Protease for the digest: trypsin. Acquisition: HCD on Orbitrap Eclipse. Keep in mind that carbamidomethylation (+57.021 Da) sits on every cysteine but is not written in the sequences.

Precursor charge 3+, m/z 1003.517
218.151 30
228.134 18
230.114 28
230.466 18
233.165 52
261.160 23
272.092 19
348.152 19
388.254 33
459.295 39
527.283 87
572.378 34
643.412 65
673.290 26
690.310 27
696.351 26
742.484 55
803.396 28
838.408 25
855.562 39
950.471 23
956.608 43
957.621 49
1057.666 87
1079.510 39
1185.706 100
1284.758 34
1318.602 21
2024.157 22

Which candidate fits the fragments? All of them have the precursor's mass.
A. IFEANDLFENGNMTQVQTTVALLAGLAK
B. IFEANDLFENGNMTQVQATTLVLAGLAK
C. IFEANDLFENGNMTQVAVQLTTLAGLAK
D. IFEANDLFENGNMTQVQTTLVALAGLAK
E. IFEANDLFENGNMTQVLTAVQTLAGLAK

D (IFEANDLFENGNMTQVQTTLVALAGLAK).

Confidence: 0.99
Assigned peaks: 1185.706 -> y12, 1057.666 -> y11, 643.412 -> y7, 742.484 -> y8, 233.165 -> a2, 956.608 -> y10, 459.295 -> y5, 1079.510 -> b9, 855.562 -> y9, 572.378 -> y6, 388.254 -> y4, 218.151 -> y2, 803.396 -> b7, 230.114 -> internal TQ, 690.310 -> b6, 673.290 -> b6-NH3, 950.471 -> b8, 261.160 -> b2, 228.134 -> internal QV